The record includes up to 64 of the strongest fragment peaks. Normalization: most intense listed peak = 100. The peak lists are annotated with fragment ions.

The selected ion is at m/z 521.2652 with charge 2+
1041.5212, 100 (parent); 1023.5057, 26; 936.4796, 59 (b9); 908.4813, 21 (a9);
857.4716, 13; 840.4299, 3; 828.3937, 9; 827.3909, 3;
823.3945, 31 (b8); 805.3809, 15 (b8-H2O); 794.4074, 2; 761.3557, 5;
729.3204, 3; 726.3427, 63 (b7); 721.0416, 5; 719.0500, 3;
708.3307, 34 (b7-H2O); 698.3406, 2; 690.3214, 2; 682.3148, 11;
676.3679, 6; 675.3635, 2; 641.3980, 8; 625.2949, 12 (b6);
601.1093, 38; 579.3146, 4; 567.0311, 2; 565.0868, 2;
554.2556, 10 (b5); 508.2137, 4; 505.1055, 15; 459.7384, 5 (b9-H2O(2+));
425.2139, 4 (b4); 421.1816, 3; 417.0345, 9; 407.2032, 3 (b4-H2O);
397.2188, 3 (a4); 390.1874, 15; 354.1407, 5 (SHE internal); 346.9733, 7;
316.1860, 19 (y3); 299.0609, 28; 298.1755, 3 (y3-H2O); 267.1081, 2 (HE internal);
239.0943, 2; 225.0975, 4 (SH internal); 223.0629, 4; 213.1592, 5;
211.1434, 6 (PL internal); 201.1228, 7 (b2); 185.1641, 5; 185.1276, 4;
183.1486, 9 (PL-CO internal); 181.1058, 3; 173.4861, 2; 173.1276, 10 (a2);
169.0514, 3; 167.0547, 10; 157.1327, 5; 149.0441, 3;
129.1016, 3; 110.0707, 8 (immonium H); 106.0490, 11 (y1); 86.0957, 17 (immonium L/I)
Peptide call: SLSHEATPLS [99%]
Modifications: none | Formula: C44H72N12O17 | Calculated mass: 1040.5138 Da | Share of listed intensity explained: 62% | Backbone bonds with an ion: 7 of 9 | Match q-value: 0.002 | Observed mass: 1040.516 Da | Order not shown by the fragments: S1-L2, S3-H4

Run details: Species: Homo sapiens. Protease: none. Note that the instrument was Orbitrap Fusion.